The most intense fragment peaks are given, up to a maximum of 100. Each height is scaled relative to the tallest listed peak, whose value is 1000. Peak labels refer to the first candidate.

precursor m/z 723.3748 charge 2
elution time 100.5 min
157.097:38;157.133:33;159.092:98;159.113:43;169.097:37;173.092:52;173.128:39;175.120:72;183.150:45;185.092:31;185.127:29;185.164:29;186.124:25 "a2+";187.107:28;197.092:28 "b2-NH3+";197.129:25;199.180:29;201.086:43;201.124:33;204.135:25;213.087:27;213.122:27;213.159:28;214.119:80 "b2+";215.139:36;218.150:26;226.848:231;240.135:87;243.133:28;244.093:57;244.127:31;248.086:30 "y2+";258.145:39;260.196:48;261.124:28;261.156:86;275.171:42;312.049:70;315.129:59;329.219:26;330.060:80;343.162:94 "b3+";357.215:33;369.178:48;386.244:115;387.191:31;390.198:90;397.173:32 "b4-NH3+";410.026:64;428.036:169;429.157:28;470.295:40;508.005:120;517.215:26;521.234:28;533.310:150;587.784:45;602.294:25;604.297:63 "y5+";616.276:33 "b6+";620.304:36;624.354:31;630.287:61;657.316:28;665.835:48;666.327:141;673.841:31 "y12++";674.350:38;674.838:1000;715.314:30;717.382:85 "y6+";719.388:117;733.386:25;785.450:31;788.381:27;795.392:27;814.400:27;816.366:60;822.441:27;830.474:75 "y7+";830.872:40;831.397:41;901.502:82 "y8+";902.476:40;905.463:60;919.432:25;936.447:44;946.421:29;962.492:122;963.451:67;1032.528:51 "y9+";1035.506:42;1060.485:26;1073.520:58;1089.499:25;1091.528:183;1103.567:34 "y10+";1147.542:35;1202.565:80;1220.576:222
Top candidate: VNEAMAILDKIDN
Confidence in the match: good, 90%
Formula: C61H104N16O22S; Monoisotopic mass: 1444.7232 Da; Error: +8.2 ppm; Intensity explained: 12%; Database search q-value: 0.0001; Measured neutral mass: 1444.735 Da; Residues the ladder does not order: D9-I11, D12-N13

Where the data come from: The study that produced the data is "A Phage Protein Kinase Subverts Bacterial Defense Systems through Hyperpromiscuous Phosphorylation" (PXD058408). The sample was sourced from Escherichia coli. Sample conditions: material: cells. Proteins were subjected to digestion with trypsin. Which fragmentation method? HCD.